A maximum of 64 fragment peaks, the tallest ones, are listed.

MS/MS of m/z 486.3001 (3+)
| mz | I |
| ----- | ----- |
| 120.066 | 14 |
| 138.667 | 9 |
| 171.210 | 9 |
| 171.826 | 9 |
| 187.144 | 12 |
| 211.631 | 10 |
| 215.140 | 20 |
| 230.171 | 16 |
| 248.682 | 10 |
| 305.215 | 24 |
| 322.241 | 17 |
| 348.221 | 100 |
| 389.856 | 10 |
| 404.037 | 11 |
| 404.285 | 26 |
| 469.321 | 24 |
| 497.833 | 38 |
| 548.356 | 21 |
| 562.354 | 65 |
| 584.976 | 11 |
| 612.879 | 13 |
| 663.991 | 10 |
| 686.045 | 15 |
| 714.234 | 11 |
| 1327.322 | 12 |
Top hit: (tmtpro)-VTK(tmtpro)GETLT
Confidence: high
Formula: C52[13C]14H115N11[15N]4O20 | Intensity explained: 43% | Backbone bonds with an ion: 6 of 7 | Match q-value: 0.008 | Source protein: Protein BRICK1 (Brk1, Q91VR8) | Protein positions: 68-75 | Species: Mus musculus | Order not shown by the fragments: T2-K3
Assigned peaks: 120.066 y1 | 215.140 y2-H2O | 305.215 tag ion | 404.285 b1 | 469.321 b3²⁺ | 497.833 b4²⁺ | 562.354 b5²⁺ | 612.879 b6²⁺

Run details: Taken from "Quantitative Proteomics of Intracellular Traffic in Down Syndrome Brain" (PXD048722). This sample is of Mus musculus origin. The sample: strain: Ts65Dn x B6C3F1 offspring; material: cerebral cortex synaptic fraction; extract: Triton-insoluble synaptic fraction. Proteins were cut into peptides with trypsin. Instrument for these spectra: Orbitrap Fusion.